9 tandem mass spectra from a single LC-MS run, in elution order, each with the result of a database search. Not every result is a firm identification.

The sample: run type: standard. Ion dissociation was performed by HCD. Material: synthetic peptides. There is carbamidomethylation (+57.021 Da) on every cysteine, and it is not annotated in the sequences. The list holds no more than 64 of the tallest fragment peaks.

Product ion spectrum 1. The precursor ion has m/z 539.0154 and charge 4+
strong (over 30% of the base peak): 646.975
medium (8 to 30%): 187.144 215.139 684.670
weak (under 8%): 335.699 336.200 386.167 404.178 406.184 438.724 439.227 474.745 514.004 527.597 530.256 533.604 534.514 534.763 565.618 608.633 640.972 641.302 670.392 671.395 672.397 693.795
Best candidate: TLDEERNSSSRSGITGTTNK
Conf.: about even, 60%
Also possible: another sequence or form [about even, 40%]
Labelled peaks: 646.975 y18+++, 187.144 a2, 684.670 y19+++, 215.139 b2, 608.633 y17+++, 534.763 p-NH3++++, 565.618 y16+++, 534.514 p-H2O++++

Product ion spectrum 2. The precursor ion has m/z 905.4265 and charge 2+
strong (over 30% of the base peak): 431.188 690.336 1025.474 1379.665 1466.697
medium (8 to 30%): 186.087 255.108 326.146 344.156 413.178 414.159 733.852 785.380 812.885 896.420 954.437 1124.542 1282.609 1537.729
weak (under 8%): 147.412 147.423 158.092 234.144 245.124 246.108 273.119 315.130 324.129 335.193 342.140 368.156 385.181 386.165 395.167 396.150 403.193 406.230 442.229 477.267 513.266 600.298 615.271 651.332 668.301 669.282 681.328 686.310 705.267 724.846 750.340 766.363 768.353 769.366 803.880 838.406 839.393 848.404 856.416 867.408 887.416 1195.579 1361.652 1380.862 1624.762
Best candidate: NASASPSAVASTDSSAATSK
Conf.: almost certain, 99%
Intensity explained: 92%
Labelled peaks: 1379.665 y15, 1025.474 y11, 431.188 b5, 690.336 y15++, 1466.697 y16, 896.420 p-H2O++, 1124.542 y12, 326.146 b4-H2O, 954.437 y10, 413.178 b5-H2O, 186.087 b2, 733.852 y16++, 812.885 y18++, 785.380 b9, 255.108 b3-H2O, 1537.729 y17, 344.156 b4, 414.159 b5-NH3, 1282.609 y14, 1195.579 y13, 273.119 b3, 867.408 y9, 856.416 b10, 335.193 y3, 234.144 y2, 669.282 b8-NH3, 668.301 b8-H2O, 848.404 y19++, 768.353 b9-NH3, 686.310 b8, 406.230 y4, 766.363 y8, 769.366 y17++, 1624.762 y18, 403.193 a5, 158.092 a2, 246.108 internal SAS, 651.332 y7, 1361.652 y15-H2O, 724.846 y16-H2O++, 513.266 internal PSAVAS, 839.393 b10-NH3, 803.880 y18-H2O++, 615.271 b7, 477.267 y5, 681.328 y15-H2O++, 838.406 b10-H2O, 245.124 a3

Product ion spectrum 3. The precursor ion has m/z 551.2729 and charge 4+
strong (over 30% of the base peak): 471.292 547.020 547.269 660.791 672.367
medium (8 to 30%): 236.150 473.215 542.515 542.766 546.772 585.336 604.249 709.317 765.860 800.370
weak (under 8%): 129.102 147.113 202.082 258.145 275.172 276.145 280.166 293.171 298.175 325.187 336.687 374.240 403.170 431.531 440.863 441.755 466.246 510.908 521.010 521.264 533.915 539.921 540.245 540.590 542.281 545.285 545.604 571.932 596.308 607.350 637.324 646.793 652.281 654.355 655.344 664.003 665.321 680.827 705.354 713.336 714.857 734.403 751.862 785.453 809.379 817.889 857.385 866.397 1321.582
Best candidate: SSHAVCNAQHDLPLSNPVQK
Conf.: highly likely, 90%
Intensity explained: 84%
Labelled peaks: 660.791 b12++, 547.020 p-NH3++++, 547.269 p-NH3++++ isotope, 672.367 y6, 471.292 y4, 546.772 p-H2O++++, 765.860 b14++, 585.336 y5, 473.215 b13+++, 236.150 y4++, 800.370 b15-H2O++, 709.317 b13++, 604.249 b11++, 809.379 b15++, 336.687 y6++, 866.397 b16++, 440.863 b12+++, 441.755 y8++, 539.921 b15+++, 293.171 y5++, 202.082 internal SN, 785.453 y7, 147.113 y1, 655.344 y6-NH3, 857.385 b16-H2O++, 510.908 b14+++, 275.172 y2, 280.166 internal PLS-H2O, 654.355 y6-H2O, 374.240 y3, 325.187 internal PVQ, 298.175 internal PLS, 652.281 b12-NH3++, 129.102 y1-H2O, 403.170 b11+++, 258.145 y2-NH3

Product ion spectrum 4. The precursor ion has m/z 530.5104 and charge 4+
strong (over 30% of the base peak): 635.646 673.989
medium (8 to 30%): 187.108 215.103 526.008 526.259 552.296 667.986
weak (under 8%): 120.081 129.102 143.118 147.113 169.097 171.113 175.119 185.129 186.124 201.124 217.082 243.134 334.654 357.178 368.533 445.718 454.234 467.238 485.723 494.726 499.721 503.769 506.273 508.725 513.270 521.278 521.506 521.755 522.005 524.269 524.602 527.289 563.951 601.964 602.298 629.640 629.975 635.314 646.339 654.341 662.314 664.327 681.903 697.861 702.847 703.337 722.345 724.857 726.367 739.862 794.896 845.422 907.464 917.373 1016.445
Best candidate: VDTNTHGSGFPVGKSEPFSR
Conf.: almost certain, 99%
Intensity explained: 83%
Labelled peaks: 673.989 y19+++, 635.646 y18+++, 526.259 p-NH3++++, 526.008 p-H2O++++, 215.103 b2, 552.296 y10++, 187.108 a2, 368.533 y10+++, 602.298 y17+++ isotope, 726.367 y14++, 601.964 y17+++, 506.273 y4, 722.345 y6, 563.951 y16+++, 445.718 y8-NH3++, 454.234 y8++, 1016.445 b10, 794.896 y15++, 508.725 b10++, 120.081 immonium F, 907.464 y8, 503.769 y9++, 499.721 b10-H2O++, 186.124 internal GK, 217.082 internal DT, 654.341 y12++, 334.654 b6++, 697.861 y13++, 845.422 y16++, 175.119 y1, 635.314 y5

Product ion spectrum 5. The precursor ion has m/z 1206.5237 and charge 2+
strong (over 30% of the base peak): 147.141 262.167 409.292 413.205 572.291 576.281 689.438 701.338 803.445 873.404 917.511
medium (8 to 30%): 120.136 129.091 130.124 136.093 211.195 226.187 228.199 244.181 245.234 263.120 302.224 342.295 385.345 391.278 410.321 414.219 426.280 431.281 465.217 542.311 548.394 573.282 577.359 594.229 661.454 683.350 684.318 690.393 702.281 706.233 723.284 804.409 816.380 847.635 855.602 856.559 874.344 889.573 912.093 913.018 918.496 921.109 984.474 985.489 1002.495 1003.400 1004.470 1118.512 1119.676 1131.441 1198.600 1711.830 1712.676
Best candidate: ARNAYLNNSNYEEGDEYFDK
Conf.: about even, 60%
Also possible: another sequence or form [about even, 40%]
Labelled peaks: 576.281 b5, 1118.512 b10, 1131.441 y9

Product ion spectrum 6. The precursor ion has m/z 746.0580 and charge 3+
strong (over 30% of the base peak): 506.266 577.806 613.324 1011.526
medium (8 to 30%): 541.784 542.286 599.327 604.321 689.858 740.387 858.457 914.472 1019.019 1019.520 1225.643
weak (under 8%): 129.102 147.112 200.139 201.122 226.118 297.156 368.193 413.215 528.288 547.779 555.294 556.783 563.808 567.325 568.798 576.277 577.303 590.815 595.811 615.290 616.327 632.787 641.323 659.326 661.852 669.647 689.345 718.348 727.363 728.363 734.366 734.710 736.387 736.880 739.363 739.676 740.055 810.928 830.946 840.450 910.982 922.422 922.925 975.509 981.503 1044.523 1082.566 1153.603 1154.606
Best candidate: AKSESLELPQAAPPQIYHEK
Conf.: almost certain, 99%
Intensity explained: 86%
Labelled peaks: 506.266 y8++, 1011.526 y8, 613.324 b12++, 577.806 b11++, 1225.643 b12, 689.858 y12++, 858.457 b8, 542.286 b10++, 1019.520 y18++ isotope, 604.321 b12-H2O++, 740.387 p-NH3+++, 541.784 y9++, 1019.019 y18++, 914.472 y7, 740.055 p-H2O+++, 1082.566 y9, 129.102 y1-H2O, 200.139 b2, 1154.606 b11, 226.118 internal PQ, 1153.603 y10, 568.798 b11-H2O++, 661.852 b13++, 577.303 y10++, 368.193 internal PQAA, 616.327 b6, 297.156 internal PQA, 727.363 b7-H2O, 810.928 y14++, 910.982 y16++, 830.946 b16++, 576.277 y4, 975.509 y17++, 201.122 internal SL, 147.112 y1, 413.215 y3, 840.450 b8-H2O

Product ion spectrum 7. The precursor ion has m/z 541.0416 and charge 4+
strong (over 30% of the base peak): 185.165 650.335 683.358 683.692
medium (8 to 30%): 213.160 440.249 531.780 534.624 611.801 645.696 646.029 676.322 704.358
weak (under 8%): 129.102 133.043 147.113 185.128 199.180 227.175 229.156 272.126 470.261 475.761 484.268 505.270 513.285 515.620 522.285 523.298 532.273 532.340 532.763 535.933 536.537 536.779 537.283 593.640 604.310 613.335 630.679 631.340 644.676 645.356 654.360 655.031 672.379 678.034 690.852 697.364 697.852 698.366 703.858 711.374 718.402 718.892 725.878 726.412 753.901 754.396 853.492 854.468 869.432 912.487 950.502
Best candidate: IVGLHCSSEDLHAGQIALIK
Conf.: highly likely, 90%
Intensity explained: 49%
Labelled peaks: 650.335 y18+++, 683.692 y19+++ isotope, 185.165 a2, 683.358 y19+++, 213.160 b2, 532.340 y10++, 536.537 p-H2O++++, 536.779 p-NH3++++, 593.640 y16+++, 133.043 immonium C(cam), 645.356 y12-H2O++, 654.360 y12++, 129.102 y1-H2O, 631.340 y17+++, 147.113 y1

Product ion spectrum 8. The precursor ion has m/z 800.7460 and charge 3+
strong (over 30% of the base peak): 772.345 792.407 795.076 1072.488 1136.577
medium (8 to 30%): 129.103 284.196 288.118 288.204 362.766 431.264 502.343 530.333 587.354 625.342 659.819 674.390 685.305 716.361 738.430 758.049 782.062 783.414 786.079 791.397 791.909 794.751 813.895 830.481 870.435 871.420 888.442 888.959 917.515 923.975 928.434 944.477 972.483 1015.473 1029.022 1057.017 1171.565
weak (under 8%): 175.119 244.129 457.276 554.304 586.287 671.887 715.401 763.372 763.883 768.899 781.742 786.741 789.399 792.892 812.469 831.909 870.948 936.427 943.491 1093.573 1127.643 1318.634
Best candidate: KSQLGFLNVTNYCHLAHELR
Conf.: almost certain, 99%
Intensity explained: 37%
Labelled peaks: 795.076 p-NH3+++, 1136.577 y19++, 794.751 p-H2O+++, 972.483 y16++, 1057.017 b18++, 288.204 y2, 431.264 internal LGFL, 625.342 y5, 888.442 b15++, 813.895 y13++, 758.049 y19+++, 738.430 y6, 870.435 y14++, 923.975 b16++, 1029.022 y17++, 554.304 y4, 831.909 b14++, 457.276 b4, 763.372 b13++, 175.119 y1

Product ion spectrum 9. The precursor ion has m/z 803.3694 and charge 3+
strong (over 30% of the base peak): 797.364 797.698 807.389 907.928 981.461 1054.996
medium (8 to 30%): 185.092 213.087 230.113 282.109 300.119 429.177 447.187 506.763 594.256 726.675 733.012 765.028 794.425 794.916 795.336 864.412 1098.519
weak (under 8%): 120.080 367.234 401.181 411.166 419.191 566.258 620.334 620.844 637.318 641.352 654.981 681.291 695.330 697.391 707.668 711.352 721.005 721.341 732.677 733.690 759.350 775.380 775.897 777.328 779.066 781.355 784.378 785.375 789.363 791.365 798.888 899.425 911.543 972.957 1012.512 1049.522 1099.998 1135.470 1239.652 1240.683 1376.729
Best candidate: DPSFFSNPQDFNPQHFLNEK
Conf.: highly likely, 90%
Intensity explained: 79%
Labelled peaks: 981.461 y16++, 797.698 p-NH3+++, 907.928 y15++, 807.389 y13++, 1054.996 y17++, 797.364 p-H2O+++, 429.177 b4-H2O, 1098.519 y18++, 594.256 b5, 864.412 y14++, 765.028 y19+++, 300.119 b3, 282.109 b3-H2O, 447.187 b4, 185.092 a2, 213.087 b2, 733.012 y18+++ isotope, 506.763 y8++, 795.336 b7, 732.677 y18+++, 1012.512 y8, 637.318 y10++, 419.191 a4, 681.291 b6, 972.957 y16-NH3++, 777.328 b7-H2O, 566.258 a5, 1135.470 b10, 120.080 immonium F